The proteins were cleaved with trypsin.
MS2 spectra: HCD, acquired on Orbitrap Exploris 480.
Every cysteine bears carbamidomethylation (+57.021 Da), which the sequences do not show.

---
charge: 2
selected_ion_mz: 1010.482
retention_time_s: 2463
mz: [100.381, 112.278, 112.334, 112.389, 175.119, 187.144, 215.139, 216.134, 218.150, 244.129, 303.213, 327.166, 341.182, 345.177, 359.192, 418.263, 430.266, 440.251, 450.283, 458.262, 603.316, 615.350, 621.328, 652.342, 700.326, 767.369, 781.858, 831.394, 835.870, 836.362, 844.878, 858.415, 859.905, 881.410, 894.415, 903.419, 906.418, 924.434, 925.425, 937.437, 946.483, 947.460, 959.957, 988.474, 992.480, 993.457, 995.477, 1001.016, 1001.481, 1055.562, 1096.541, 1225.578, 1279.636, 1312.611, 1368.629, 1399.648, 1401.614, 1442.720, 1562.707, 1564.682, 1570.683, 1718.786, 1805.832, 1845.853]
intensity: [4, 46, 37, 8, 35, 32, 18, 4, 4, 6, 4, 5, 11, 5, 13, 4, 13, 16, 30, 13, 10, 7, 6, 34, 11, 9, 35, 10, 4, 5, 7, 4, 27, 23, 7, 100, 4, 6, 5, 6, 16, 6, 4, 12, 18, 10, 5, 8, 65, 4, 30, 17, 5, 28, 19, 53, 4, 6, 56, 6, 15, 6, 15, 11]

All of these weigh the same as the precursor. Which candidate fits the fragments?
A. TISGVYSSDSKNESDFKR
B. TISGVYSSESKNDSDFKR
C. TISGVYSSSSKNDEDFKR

Answer: B
Series b and y, matched ions: 23 for A, 27 for B and 21 for C.

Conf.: confident
Peak identities:
y1	175.12
a2	187.14
b2	215.14
int(SK)	216.13
int(SGV)	244.13
y2	303.21
int(ESK-H2O)	327.17
b4-H2O	341.18
int(ESK)	345.18
b4	359.19
a5	430.27
b5-H2O	440.25
y3	450.28
b5	458.26
b6-H2O	603.32
b6	621.33
y5	652.34
y12 2+	700.33
y6	767.37
y13 2+	781.86
y14 2+	831.39
y15 2+	859.91
y7	881.41
y16-H2O 2+	894.42
y16 2+	903.42
b9-H2O	906.42
b9	924.43
y17 2+	959.96
y8-NH3	992.48
b10-H2O	993.46
p-H2O 2+	1001.48
y9	1096.54
y10	1225.58
y11	1312.61
b13	1368.63
y12	1399.65
y13	1562.71
b15	1570.68
y15	1718.79
y16	1805.83
b17	1845.85